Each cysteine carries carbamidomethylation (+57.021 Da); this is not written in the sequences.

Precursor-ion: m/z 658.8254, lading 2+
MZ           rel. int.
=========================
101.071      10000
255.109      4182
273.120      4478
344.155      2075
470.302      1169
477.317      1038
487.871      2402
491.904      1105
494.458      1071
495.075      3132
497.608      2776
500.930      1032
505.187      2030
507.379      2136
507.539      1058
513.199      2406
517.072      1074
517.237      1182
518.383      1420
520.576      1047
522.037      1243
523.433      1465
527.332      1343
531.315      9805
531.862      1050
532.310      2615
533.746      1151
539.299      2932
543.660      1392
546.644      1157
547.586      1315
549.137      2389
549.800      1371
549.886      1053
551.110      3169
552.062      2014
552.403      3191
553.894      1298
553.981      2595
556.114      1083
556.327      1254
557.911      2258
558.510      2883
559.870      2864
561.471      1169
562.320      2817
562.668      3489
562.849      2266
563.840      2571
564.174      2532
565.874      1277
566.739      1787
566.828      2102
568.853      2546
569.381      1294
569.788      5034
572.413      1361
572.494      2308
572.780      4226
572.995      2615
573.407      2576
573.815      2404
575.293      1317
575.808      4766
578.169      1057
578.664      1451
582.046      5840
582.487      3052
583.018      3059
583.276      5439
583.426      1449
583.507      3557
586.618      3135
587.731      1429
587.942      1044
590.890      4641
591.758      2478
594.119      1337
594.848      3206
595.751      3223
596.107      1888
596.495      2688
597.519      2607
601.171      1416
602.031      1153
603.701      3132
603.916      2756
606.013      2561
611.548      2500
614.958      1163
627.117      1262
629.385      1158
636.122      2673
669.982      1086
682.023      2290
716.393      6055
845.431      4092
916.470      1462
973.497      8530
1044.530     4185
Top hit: GSQAGAEGQPSTVK
Assignment confidence: 90%
Formula: C53H89N17O22
Precursor error: -0.4 ppm
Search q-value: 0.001
Organism: Homo sapiens
Stretches of unproven order: G1-Q3, G8-Q9, P10-K14
Explained peaks: 101.071 -> immonium Q, 255.109 -> b3-H2O, 273.120 -> b3, 344.155 -> b4, 531.315 -> y5, 716.393 -> y7, 845.431 -> y8, 916.470 -> y9, 973.497 -> y10, 1044.530 -> y11

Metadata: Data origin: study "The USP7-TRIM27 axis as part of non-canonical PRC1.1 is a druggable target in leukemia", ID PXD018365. Organism(s): Homo sapiens. Recorded for this sample: strain: K562; genotype: expressing GFP-RING1B; treatment: vehicle (DMSO); extract: GFP-Trap pull-down. The digestion used trypsin. Acquisition details: instrument Q Exactive, fragmentation HCD.